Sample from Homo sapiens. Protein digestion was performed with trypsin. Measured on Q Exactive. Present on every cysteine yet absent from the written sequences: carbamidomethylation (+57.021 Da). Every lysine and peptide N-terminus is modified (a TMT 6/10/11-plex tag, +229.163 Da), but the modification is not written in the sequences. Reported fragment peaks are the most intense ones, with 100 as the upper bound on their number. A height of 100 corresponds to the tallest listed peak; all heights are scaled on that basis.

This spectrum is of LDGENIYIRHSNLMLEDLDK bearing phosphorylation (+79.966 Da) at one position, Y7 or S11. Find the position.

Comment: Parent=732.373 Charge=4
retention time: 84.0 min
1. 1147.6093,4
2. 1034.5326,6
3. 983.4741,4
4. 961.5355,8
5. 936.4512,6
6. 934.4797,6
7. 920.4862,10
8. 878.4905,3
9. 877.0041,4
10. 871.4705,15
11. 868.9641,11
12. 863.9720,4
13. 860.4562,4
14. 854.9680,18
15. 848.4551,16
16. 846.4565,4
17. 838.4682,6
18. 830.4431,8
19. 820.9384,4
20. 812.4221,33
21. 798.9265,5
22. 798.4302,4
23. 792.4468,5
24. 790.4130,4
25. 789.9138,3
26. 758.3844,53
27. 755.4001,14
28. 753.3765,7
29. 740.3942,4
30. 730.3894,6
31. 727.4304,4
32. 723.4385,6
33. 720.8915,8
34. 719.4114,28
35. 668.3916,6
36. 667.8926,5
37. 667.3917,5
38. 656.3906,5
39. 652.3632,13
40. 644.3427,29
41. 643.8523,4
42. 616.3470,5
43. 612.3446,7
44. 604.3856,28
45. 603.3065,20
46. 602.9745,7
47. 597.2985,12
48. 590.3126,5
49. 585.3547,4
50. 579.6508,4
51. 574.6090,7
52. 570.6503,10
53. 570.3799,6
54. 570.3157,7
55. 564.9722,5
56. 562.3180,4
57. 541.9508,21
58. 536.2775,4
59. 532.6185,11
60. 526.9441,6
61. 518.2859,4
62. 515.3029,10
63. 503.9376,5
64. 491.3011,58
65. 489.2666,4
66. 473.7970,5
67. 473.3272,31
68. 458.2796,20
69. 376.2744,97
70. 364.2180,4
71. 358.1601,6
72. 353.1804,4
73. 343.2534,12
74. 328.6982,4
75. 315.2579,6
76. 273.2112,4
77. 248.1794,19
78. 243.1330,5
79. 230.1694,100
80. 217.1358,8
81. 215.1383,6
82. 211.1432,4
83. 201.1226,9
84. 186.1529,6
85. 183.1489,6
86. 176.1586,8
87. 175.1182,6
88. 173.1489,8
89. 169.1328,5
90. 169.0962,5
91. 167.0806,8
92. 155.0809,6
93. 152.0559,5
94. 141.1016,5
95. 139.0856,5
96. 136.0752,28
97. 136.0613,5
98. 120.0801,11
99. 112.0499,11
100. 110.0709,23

It is S11, and not Y7, that fits b9++ at 652.3632, b10++ at 720.8915 and b7 at 1034.5326. The modification is placed on S11, which gives LDGENIYIRHS[+79.9663]NLMLEDLDK.

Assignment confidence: high, 99%
Fragment ions: 110.0709 (immonium H), 136.0752 (immonium Y), 215.1383 (internal LE-CO), 230.1694 (cleaved tag), 243.1330 (internal LE), 315.2579 (a1), 343.2534 (b1), 358.1601 (internal LED), 376.2744 (y1), 458.2796 (b2), 491.3011 (y2), 515.3029 (b3), 570.3157 (internal YIRH), 574.6090 (b12+++), 604.3856 (y3), 616.3470 (a4), 643.8523 (b9-NH3++), 644.3427 (b4), 652.3632 (b9++), 719.4114 (y4), 720.8915 (b10++), 730.3894 (a5), 755.4001 (b11-H3PO4++), 758.3844 (b5), 812.4221 (b12-H3PO4++), 830.4431 (y5-H2O), 848.4551 (y5), 868.9641 (b13-H3PO4++), 871.4705 (b6), 934.4797 (b14-H3PO4++), 961.5355 (y6), 983.4741 (b14++), 1034.5326 (b7), 1147.6093 (b8)